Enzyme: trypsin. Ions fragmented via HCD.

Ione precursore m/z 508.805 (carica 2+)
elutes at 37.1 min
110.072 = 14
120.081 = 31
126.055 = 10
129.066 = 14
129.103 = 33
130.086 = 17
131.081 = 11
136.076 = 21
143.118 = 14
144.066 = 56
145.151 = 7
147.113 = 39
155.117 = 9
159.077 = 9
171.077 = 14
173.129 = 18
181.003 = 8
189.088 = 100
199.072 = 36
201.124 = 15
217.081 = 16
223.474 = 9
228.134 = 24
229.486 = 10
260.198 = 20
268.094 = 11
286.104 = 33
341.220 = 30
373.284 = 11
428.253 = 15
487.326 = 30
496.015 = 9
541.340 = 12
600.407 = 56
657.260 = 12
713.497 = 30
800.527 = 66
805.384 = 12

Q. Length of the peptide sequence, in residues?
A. Residue count: 9.

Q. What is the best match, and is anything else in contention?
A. DTSLINLLK (high, 99%)

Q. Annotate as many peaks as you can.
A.
147.113,y1 +K
260.198,y2 +L
373.284,y3 +L
487.326,y4 +N
600.407,y5 +I
713.497,y6 +L
800.527,y7 +S
217.081,b2 +DT
129.103,y1-H2O
130.086,y1-NH3
199.072,b2-H2O
286.104,b3-H2O
189.088,a2
173.129,internal-SL-CO
201.124,internal-SL
228.134,internal-IN
341.220,internal-LIN
428.253,internal-SLIN

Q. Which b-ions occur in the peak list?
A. b2.

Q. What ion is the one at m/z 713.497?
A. The m/z 713.497 peak is y6, meaning the last 6 residues (LINLLK), charge 1+.

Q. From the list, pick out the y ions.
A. y1, y2, y3, y4, y5, y6 and y7.